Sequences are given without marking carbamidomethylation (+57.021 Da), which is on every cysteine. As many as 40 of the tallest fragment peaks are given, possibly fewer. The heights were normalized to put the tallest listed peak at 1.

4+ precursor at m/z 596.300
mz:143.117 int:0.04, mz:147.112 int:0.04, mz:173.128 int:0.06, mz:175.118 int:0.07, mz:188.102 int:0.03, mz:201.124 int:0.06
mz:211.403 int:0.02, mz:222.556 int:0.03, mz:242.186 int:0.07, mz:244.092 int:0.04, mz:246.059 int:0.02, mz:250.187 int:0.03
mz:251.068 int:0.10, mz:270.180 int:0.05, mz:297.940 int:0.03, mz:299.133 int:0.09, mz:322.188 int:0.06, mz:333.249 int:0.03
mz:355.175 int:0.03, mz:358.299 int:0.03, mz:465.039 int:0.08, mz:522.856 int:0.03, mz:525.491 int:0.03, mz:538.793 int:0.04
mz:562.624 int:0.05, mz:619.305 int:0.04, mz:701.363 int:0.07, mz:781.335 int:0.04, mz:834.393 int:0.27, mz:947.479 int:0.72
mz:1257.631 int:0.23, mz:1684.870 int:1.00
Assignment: GDAGVP[Oxidation]GQP[Oxidation]GLKGLP[Oxidation]GDRGP[Oxidation]P[Oxidation]GFR (prob. 35%)
Peak labels: y1+ (175.12); y2+ (322.19); y13++ (701.36); y16+ (1684.87); b3+ (244.09); internal P[Oxidation]GQ (299.13)

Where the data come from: The biological material was derived from Homo sapiens. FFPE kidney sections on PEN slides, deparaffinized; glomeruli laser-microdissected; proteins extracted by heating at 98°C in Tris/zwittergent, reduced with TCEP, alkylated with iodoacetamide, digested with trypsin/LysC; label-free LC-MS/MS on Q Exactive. Digestion: trypsin. These spectra were measured on Q Exactive.